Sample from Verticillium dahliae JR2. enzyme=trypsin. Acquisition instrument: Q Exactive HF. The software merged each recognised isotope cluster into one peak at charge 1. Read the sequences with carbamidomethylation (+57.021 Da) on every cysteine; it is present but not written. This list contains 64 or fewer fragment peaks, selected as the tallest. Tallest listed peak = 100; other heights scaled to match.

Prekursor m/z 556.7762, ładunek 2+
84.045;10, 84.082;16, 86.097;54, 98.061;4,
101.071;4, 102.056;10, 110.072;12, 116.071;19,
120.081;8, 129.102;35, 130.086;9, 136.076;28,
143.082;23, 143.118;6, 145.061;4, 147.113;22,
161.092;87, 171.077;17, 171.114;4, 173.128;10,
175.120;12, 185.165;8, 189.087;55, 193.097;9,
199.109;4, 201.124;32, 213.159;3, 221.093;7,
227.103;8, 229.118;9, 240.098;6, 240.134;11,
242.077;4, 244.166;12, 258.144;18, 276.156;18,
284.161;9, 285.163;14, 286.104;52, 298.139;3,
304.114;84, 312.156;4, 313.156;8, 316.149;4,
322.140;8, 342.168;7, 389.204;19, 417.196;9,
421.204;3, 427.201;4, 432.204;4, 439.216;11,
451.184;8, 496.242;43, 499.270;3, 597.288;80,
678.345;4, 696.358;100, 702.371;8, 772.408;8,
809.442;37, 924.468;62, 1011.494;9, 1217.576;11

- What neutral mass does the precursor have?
  Multiplying (m/z − 1.00728) by 2 gives a neutral mass of 1111.538 Da.

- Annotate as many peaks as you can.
  84.05 imm(E-18)
84.08 imm(K-17)
86.10 imm(L/I)
102.06 imm(E)
129.10 y1-18
130.09 y1-17
136.08 imm(Y)
147.11 y1
161.09 a2
171.08 b2-18
173.13 int. VT-28
185.17 int. IV-28
189.09 b2
193.10 int. GY-28
201.12 int. VT
213.16 int. IV
221.09 int. GY
229.12 int. DI
258.14 y2-18
276.16 y2
286.10 b3-18
298.14 int. SDI-18
304.11 b3
316.15 int. SDI
322.14 int. TGY
389.20 a4
417.20 b4
421.20 y3-18
439.22 y3
451.18 int. TGYE
496.24 y4
597.29 y5
678.35 y6-18
696.36 y6
809.44 y7
924.47 y8
1011.49 y9

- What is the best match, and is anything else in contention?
  TSDIVTGYEK
Match confidence: 0.99
Could also be: none

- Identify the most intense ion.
  The ion y6 accounts for m/z 696.358: the last 6 residues (VTGYEK), charge 1+.

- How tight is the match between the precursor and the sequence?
  Since the calculated m/z is 556.7771, the error works out to -1.7 ppm.

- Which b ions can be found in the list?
  b2, b3 and b4.